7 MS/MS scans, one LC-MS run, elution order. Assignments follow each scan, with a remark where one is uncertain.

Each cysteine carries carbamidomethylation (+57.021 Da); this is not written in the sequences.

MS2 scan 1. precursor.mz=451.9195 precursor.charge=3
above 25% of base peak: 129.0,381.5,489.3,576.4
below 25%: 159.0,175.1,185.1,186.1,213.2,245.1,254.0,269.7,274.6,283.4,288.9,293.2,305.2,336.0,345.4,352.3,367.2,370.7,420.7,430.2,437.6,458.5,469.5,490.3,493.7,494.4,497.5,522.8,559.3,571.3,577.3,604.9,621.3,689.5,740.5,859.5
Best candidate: (-17.03)-QTPGKGLISGKER, 0.99
Elemental formula: C58H100N18O19
Share of listed intensity explained: 62%
Bonds covered: 8 of 12
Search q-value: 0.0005
Protein match: Nucleolar protein 14 (NOP14, P78316)
Marked peaks: 175.1 is y1 | 185.1 is a2 | 213.2 is b2 | 245.1 is y4++ | 288.9 is y5++ | 293.2 is b3-NH3 | 345.4 is y6++ | 367.2 is b4 | 381.5 is y11+++ | 430.2 is y8++ | 489.3 is y4 | 490.3 is y4 13C | 494.4 is y9++ | 522.8 is y10++ | 559.3 is y5-NH3 | 571.3 is y11++ | 576.4 is y5 | 577.3 is y5 13C | 689.5 is y6 | 859.5 is y8

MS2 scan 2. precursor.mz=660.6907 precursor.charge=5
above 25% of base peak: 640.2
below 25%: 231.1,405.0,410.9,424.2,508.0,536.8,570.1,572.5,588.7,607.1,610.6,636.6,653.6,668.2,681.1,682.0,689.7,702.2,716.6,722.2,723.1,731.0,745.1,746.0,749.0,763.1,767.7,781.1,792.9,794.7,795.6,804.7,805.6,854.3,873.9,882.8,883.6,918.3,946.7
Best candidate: no confident match

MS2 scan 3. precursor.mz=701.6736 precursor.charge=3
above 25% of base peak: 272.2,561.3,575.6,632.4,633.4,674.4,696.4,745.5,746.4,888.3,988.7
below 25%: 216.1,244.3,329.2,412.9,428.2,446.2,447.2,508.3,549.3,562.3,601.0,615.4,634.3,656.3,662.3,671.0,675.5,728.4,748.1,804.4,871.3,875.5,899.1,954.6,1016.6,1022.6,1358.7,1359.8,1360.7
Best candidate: unknown

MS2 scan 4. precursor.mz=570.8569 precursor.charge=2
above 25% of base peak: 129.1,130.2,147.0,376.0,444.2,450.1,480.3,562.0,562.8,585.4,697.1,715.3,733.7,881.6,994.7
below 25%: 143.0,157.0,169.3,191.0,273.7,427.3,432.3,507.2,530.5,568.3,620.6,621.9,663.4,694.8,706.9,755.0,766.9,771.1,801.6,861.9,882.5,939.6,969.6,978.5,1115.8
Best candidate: QLALRDALLK, 0.95
Elemental formula: C51H93N15O14
Share of listed intensity explained: 45%
Bonds covered: 5 of 9
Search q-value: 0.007
Protein match: Protein SDA1 homolog (SDAD1, Q9NVU7)
Marked peaks: 129.1 is y1-H2O | 147.0 is y1 | 427.3 is y4-NH3 | 444.2 is y4 | 450.1 is y8++ | 562.0 is prec-H2O++ | 697.1 is b6 | 715.3 is y6 | 881.6 is b8 | 882.5 is b8 13C | 994.7 is b9

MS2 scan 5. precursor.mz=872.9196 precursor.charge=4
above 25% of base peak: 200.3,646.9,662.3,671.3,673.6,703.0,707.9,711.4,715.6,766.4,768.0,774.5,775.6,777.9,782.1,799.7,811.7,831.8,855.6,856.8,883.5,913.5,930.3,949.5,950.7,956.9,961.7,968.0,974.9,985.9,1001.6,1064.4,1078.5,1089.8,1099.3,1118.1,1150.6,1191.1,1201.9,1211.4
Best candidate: none found

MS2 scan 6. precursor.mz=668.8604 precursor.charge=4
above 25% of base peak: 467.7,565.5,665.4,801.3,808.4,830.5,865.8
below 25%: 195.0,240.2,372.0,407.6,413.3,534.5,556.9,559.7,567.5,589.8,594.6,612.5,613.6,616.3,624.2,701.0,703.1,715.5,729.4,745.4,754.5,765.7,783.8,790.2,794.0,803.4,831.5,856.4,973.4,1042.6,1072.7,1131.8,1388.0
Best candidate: KPYVLNDLEAEASLPEKKGNTLSR, 0.90
Elemental formula: C117H194N32O39
Share of listed intensity explained: 50%
Bonds covered: 10 of 23
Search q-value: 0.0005
Protein match: Nucleolar protein 16 (NOP16, Q9Y3C1)
Marked peaks: 195.0 is b3++ | 467.7 is y13+++ | 534.5 is y15+++ | 565.5 is y10++ | 665.4 is y12++ | 701.0 is y13++ | 715.5 is b6 | 729.4 is y20+++ | 765.7 is y14++ | 801.3 is y15++ | 830.5 is b7 | 831.5 is b7 13C | 856.4 is y16-H2O++ | 865.8 is y16++ | 1072.7 is b9

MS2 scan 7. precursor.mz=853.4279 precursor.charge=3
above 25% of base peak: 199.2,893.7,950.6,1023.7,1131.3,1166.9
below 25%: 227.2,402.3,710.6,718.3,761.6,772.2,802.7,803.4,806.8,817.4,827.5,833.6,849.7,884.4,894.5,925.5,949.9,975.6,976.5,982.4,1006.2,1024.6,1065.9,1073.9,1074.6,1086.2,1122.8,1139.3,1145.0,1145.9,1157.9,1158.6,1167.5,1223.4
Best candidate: ILANTFITYTTQTDGDTRELER, 0.99
Elemental formula: C110H176N30O40
Share of listed intensity explained: 56%
Bonds covered: 10 of 21
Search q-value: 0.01
Protein match: NF-X1-type zinc finger protein NFXL1 (NFXL1, Q6ZNB6)
Marked peaks: 199.2 is a2 | 227.2 is b2 | 402.3 is y6++ | 761.6 is y13++ | 803.4 is y6 | 884.4 is y15-H2O++ | 893.7 is y15++ | 949.9 is y16++ | 975.6 is y8 | 976.5 is y8 13C | 1023.7 is y17++ | 1073.9 is y18++ | 1131.3 is y19++ | 1166.9 is y20++ | 1223.4 is y21++

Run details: Origin (species): Homo sapiens. Recorded for this sample: strain: Huh7; material: cell lysate; treatment: immunoprecipitation with anti-PC4 antibody; extract: anti-PC4 immunoprecipitate. Proteolysis was carried out with trypsin. Fragmentation by HCD; spectra measured on Orbitrap Fusion. Fragment masses are of low resolution, good to about 0.5 m/z.